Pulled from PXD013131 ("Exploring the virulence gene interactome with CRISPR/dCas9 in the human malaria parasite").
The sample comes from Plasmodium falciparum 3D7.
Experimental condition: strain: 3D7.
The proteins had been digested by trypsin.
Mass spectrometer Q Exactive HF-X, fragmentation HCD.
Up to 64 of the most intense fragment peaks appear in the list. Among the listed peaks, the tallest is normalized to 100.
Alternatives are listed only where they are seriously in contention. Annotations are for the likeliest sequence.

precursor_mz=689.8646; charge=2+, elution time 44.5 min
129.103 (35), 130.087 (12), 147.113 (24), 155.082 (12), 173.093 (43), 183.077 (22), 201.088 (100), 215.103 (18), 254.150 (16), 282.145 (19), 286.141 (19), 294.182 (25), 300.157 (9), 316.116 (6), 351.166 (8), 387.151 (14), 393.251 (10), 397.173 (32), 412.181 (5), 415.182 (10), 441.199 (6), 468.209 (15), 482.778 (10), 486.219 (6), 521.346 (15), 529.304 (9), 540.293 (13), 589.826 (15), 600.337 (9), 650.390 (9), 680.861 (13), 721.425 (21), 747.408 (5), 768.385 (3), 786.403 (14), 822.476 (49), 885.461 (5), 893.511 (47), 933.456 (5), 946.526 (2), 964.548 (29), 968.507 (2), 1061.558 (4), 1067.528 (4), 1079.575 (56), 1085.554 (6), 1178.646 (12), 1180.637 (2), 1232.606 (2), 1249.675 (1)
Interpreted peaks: 147.113: y1 +K | 294.182: y2 +F | 393.251: y3 +V | 521.346: y4 +K | 650.390: y5 +E | 721.425: y6 +A | 822.476: y7 +T | 893.511: y8 +A | 964.548: y9 +A | 482.778: y9²⁺ | 1079.575: y10 +D | 540.293: y10²⁺ | 1178.646: y11 +V | 589.826: y11²⁺ | 1249.675: y12 +A | 201.088: b2 +EA | 300.157: b3 +V | 415.182: b4 +D | 486.219: b5 +A | 1085.554: b11 | 129.103: y1-H2O | 130.087: y1-NH3 | 1061.558: y10-H2O | 183.077: b2-H2O | 282.145: b3-H2O | 397.173: b4-H2O | 468.209: b5-H2O | 173.093: a2 | 680.861: parent-H2O²⁺ | 215.103: internal VD | 286.141: internal AVD
Possible identities: {"EAVDAATAEKVFK": 0.99}
Mods: none
Molecular formula: C61H99N15O21
Monoisotopic mass: 1377.7140 Da
Mass error: +0.5 ppm
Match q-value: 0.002
Protein: Immunoglobulin G-binding protein G (spg, P06654)
Residues: 245-257
Taxon: Streptococcus sp.
Precursor neutral mass: 1377.715 Da
Peptide ends: one end was not made by the enzyme
Stretches of unproven order: none